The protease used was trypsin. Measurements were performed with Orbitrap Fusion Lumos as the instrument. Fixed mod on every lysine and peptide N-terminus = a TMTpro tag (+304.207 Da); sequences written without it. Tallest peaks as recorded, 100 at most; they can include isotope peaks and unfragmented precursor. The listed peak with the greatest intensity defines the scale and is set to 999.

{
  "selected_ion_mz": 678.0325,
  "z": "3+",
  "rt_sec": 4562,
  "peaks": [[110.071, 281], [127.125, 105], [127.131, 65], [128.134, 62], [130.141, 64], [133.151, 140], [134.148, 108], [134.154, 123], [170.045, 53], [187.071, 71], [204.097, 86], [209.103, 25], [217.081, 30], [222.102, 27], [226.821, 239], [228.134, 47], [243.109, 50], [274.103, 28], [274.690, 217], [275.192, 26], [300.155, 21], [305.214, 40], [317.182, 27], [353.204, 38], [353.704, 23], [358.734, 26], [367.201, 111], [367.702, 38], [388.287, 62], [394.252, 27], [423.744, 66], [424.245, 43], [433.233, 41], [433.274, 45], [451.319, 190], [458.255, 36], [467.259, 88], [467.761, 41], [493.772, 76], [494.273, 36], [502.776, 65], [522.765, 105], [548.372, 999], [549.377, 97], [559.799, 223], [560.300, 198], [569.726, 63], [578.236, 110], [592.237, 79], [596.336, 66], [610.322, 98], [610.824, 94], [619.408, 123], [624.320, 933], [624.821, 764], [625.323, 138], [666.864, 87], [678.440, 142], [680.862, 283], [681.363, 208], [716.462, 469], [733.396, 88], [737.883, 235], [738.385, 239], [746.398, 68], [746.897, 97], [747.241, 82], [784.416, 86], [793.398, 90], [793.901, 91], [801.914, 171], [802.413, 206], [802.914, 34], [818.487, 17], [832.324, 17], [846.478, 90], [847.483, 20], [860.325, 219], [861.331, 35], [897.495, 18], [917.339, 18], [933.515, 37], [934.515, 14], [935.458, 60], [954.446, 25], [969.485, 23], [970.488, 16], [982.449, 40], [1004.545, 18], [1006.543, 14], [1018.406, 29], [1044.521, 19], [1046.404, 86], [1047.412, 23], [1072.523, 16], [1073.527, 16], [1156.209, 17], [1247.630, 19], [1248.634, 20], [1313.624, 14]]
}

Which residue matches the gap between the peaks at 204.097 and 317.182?
A gap of 113.085 fits leucine or isoleucine (L/I), residue mass 113.084.

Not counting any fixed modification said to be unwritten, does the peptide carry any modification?
None.

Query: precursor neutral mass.
(m/z − 1.00728) × 3 = 2031.076 Da.

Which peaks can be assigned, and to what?
204.097 -> y2 +NA | 317.182 -> y3 +I | 433.274 -> b1 +Q | 596.336 -> b2 +Y | 733.396 -> b3 +H | 367.201 -> b3 2+ | 846.478 -> b4 +L | 423.744 -> b4 2+ | 933.515 -> b5 +S | 467.259 -> b5 2+ | 1004.545 -> b6 +A | 502.776 -> b6 2+ | 559.799 -> b7 2+ +N | 1247.630 -> b8 +E | 624.320 -> b8 2+ | 680.862 -> b9 2+ +I | 737.883 -> b10 2+ +N | 801.914 -> b11 2+ +Q | 187.071 -> y2-NH3 | 300.155 -> y3-NH3 | 458.255 -> b5-H2O 2+ | 493.772 -> b6-H2O 2+ | 793.398 -> b11-NH3 2+ | 818.487 -> a4 | 228.134 -> internal IN | 243.109 -> internal NQ | 110.071 -> Imm-H | 305.214 -> whole tag | 127.125 -> tag reporter | 127.131 -> tag reporter | 128.134 -> tag reporter | 130.141 -> tag reporter | 133.151 -> tag reporter | 134.148 -> tag reporter | 134.154 -> tag reporter | 367.702 -> b3 2+ isotope | 424.245 -> b4 2+ isotope | 467.761 -> b5 2+ isotope | 494.273 -> b6-H2O 2+ isotope | 560.300 -> b7 2+ isotope | 624.821 -> b8 2+ isotope | 625.323 -> b8 2+ 2nd isotope | 681.363 -> b9 2+ isotope | 738.385 -> b10 2+ isotope | 793.901 -> b11-NH3 2+ isotope | 802.413 -> b11 2+ isotope | 802.914 -> b11 2+ 2nd isotope | 847.483 -> b4 isotope | 934.515 -> b5 isotope | 1248.634 -> b8 isotope

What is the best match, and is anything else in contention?
  QYHLSANEINQIINA (prob. 0.99)

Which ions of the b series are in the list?
b1, b2, b3, b4, b5, b6, b7, b8, b9, b10 and b11.

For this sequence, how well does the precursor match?
The expected m/z is 678.0309, making the error +2.3 ppm.

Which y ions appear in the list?
y2 and y3.

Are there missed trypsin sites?
There are none.